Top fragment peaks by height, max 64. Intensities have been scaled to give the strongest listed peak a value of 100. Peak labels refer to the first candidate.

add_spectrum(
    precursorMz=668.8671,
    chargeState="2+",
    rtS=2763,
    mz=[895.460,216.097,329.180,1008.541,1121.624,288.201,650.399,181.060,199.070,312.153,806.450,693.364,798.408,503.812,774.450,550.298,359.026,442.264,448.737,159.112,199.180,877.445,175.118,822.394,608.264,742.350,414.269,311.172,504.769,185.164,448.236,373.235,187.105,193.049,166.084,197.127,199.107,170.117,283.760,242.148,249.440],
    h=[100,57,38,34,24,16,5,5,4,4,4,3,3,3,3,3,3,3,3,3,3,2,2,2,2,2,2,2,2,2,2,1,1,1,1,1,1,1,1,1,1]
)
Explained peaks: 175.118 (y1), 288.201 (y2), 550.298 (y4), 798.408 (y6), 895.460 (y7), 448.236 (y7++), 1008.541 (y8), 1121.624 (y9), 216.097 (b2), 329.180 (b3), 442.264 (b4), 877.445 (y7-H2O), 199.070 (b2-NH3), 311.172 (b3-H2O), 312.153 (b3-NH3), 414.269 (a4), 199.107 (int PT), 242.148 (int QI), 608.264 (int PTFFD)
Ranked matches:
- SQILPTFFDIR [secure]
Mods: none
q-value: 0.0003
Neutral mass: 1335.720 Da
Order taken from the database: S1-Q2, T6-F7, F8-D9

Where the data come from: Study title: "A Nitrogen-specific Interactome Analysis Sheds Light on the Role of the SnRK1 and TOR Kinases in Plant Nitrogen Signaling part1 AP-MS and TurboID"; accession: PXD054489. The sample under study is from Arabidopsis thaliana. Sample conditions: strain: PSB-D cell culture; material: cell suspension culture cells. Digested with trypsin. Acquired on Q Exactive.